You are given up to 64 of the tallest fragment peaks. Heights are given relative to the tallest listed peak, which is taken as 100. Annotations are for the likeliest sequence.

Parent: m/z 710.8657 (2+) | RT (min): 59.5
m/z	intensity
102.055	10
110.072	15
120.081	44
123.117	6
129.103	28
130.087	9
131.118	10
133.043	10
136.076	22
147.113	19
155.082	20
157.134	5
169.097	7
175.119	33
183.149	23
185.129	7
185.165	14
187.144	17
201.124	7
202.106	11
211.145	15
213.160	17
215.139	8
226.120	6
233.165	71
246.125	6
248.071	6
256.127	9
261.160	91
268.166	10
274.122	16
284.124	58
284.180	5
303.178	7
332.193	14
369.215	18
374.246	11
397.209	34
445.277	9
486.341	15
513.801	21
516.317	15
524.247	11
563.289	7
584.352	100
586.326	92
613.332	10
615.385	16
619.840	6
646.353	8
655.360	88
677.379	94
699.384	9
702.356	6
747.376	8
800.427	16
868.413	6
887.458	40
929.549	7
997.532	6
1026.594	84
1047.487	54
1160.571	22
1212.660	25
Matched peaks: 175.119 y1+, 303.178 y2+, 584.352 y5+, 699.384 y6+, 800.427 y7+, 887.458 y8+, 1047.487 y9+, 524.247 y9++, 1160.571 y10+, 261.160 b2+, 374.246 b3+, 233.165 a2+, 702.356 p-NH3++, 284.124 internal DPA, 397.209 internal DPAL, 120.081 Imm-F, 133.043 Imm-C(cam)
Proposed peptides:
* LFIC(cam)STDPALQR - 0.99
Molecular formula: C62H101N17O19S | Theoretical neutral mass: 1419.7180 Da | Explained intensity: 41% | Cleavages seen: 8 of 11 | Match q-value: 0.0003 | Taxon: Ectocarpus siliculosus | Neutral mass: 1419.717 Da

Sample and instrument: The origin of the sample is Ectocarpus siliculosus. Conditions of this sample: strain: Ec32; material: histones from isolated nuclei; extract: acid-extracted histones, SDS-PAGE gel band, protease digest. Digestion protease: trypsin. Data were collected with HCD fragmentation on Q Exactive HF-X.